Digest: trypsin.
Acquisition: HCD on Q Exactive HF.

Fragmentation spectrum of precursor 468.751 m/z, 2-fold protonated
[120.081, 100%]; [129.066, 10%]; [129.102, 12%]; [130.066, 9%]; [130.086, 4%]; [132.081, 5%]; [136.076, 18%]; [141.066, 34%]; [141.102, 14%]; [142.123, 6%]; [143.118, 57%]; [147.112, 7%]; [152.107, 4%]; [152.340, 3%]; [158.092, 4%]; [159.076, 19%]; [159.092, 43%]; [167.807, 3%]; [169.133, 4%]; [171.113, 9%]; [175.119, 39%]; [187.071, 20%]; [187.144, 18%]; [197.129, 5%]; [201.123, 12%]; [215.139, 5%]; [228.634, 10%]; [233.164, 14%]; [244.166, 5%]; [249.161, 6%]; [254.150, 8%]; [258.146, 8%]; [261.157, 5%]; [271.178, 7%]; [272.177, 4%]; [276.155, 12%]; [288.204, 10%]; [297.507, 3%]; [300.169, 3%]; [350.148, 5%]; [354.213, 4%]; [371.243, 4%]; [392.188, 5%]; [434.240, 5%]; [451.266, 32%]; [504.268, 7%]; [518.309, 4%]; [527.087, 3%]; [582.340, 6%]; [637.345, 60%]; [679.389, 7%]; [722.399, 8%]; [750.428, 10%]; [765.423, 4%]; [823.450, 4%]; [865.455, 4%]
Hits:
* ADIWYLR (prob. 99%)
PTMs: none
Matched intensity: 37%
Backbone bonds with an ion: 6 of 6
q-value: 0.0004
Measured neutral mass: 935.487 Da
Interpreted peaks: Imm-Y 136.076; y(1)-17 158.092; a(2) 159.076; Imm-W 159.092; y(1) 175.119; b(2) 187.071; y(2)-17 271.178; y(2) 288.204; y(3)-17 434.240; y(3) 451.266; y(4) 637.345; y(5) 750.428; y(6) 865.455